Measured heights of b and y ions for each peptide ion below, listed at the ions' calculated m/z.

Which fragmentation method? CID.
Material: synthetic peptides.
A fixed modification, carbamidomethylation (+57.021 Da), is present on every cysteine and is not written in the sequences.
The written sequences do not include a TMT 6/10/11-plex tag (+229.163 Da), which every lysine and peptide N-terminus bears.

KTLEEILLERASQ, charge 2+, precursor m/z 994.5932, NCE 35
1527.940 = 0.150 b9
1401.758 = 0.240 y12
1398.897 = 0.120 b8
1300.711 = 0.090 y11
1285.813 = 0.190 b7
1187.627 = 0.090 y10
1172.729 = 0.140 b6
1059.645 = 0.380 b5
1058.584 = 0.200 y9
930.602 = 0.850 b4
929.541 = 0.330 y8
921.559 = 1.000 b12++
878.043 = 0.100 b11++
842.524 = 0.360 b10++
816.457 = 0.120 y7
801.560 = 0.120 b3
764.474 = 0.180 b9++
703.373 = 0.080 y6
701.383 = 0.020 y12++
699.952 = 0.100 b8++
688.476 = 0.060 b2
650.859 = 0.010 y11++
643.410 = 0.290 b7++
590.289 = 0.040 y5
587.428 = 0.270 b1
586.868 = 0.130 b6++
461.247 = 0.100 y4
408.732 = 0.010 y7++

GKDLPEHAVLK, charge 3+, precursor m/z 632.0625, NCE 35
1135.704 = 0.210 y8
1098.656 = 0.120 b6
1022.620 = 0.130 y7
925.567 = 0.040 y6
872.561 = 0.190 b4
796.524 = 0.210 y5
759.956 = 0.370 b10++
759.477 = 0.840 b3
703.414 = 0.650 b9++
659.465 = 0.490 y4
653.880 = 0.870 b8++
644.450 = 0.040 b2
625.869 = 0.120 y9++
618.361 = 0.820 b7++
588.428 = 0.630 y3
568.355 = 0.500 y8++
549.832 = 0.450 b6++
511.813 = 0.160 y7++
489.360 = 0.580 y2
485.310 = 0.060 b5++
463.287 = 0.030 y6++
436.784 = 0.290 b4++
398.766 = 0.130 y5++
380.242 = 1.000 b3++
376.276 = 0.290 y1
322.728 = 0.020 b2++

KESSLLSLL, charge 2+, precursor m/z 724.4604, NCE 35
1203.735 = 0.030 b7
1116.703 = 0.060 b6
1003.619 = 0.050 b5
890.535 = 0.020 b4
716.471 = 0.020 b2
658.913 = 0.460 b8++
645.418 = 0.110 y6
602.371 = 1.000 b7++
587.428 = 0.050 b1
558.386 = 0.450 y5
502.313 = 0.310 b5++
445.771 = 0.090 b4++

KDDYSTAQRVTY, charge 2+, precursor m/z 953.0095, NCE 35
1367.721 = 0.050 b8
1318.591 = 0.100 y11
1239.662 = 0.040 b7
1203.564 = 0.480 y10
1168.625 = 0.030 b6
1088.537 = 0.990 y9
1067.577 = 0.020 b5
980.545 = 0.030 b4
925.474 = 0.120 y8
862.473 = 0.260 b11++
838.442 = 0.080 y7
817.482 = 1.000 b3
811.949 = 0.110 b10++
762.415 = 0.270 b9++
737.394 = 0.060 y6
702.455 = 0.530 b2
684.364 = 0.080 b8++
666.357 = 0.050 y5
620.335 = 0.030 b7++
587.428 = 0.120 b1
584.816 = 0.030 b6++
538.298 = 0.030 y4